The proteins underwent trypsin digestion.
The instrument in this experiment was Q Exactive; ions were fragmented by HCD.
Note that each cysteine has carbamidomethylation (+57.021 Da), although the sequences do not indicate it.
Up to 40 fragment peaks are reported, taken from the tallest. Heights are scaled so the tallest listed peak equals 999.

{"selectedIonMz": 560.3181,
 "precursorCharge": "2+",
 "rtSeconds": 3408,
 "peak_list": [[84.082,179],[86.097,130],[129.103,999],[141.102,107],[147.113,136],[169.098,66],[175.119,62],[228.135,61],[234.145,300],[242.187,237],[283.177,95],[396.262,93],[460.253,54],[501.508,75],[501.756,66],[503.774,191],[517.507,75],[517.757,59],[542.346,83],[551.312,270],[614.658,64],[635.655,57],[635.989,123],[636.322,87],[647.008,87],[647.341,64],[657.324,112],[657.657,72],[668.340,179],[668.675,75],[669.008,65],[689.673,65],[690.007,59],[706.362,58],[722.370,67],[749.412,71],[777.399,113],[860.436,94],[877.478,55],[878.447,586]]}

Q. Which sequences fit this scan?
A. LKTATEELSK (prob. 99%)

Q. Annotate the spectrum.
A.
147.113: y1
234.145: y2
706.362: y6
777.399: y7
878.447: y8
503.774: y9 2+
242.187: b2
129.103: y1-H2O
860.436: y8-H2O
396.262: b4-H2O
551.312: precursor-H2O 2+
84.082: K-NH3 immonium
86.097: L/I immonium

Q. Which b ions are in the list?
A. b2.

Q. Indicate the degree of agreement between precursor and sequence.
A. The calculated m/z is 560.3164, so the error is +3.0 ppm.